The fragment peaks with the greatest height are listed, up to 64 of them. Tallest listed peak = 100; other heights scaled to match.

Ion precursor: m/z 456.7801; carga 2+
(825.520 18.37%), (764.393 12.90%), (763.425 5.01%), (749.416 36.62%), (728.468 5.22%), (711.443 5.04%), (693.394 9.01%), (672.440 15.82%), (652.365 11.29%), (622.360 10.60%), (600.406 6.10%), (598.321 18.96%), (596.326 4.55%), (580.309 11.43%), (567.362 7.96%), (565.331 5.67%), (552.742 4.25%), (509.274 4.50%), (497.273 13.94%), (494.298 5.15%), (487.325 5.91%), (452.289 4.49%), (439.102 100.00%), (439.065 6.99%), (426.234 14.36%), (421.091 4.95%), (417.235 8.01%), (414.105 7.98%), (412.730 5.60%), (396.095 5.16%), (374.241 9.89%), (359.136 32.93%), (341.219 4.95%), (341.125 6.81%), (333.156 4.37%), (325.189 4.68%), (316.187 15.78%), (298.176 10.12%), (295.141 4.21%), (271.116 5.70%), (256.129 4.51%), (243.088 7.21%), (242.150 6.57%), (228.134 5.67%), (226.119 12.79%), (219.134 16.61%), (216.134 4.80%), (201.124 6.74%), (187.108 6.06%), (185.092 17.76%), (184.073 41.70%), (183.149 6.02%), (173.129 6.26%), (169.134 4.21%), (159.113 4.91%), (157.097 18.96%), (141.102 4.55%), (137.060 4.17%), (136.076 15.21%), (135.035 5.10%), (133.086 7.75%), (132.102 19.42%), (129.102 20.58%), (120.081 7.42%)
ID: SPQLLKNL
Certainty: very high
Modifications: none | Chemical formula: C41H73N11O12 | Bond coverage: 6 of 7 | Protein match: Dedicator of cytokinesis protein 7 (DOCK7, Q96N67) | Residues: 30-37 | Measured neutral mass: 911.546 Da | Stretches of unproven order: K6-N7
Identified fragments:
* 132.102 = y1+
* 157.097 = a2+
* 825.520 = y7+
* 185.092 = b2+
* 426.234 = b4+
* 374.241 = y3+
* 600.406 = y5+
* 487.325 = y4+
* 228.134 = y2-H2O+
* 728.468 = y6+
* 711.443 = y6-NH3+
* 295.141 = b3-H2O+

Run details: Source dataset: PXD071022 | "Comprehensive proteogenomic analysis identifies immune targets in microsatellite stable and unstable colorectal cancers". Organism: Homo sapiens. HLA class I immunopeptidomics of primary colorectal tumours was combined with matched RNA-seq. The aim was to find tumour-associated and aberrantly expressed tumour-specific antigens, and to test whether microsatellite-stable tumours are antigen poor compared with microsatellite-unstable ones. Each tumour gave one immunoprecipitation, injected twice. The sample: material: primary tumor tissue (colon); clinical group: gastrointestinal stromal tumor; extract: HLA class I peptides (W6/32 immunoprecipitation). There was no protease digestion in this experiment. Mass spectrometer used: Orbitrap Ascend.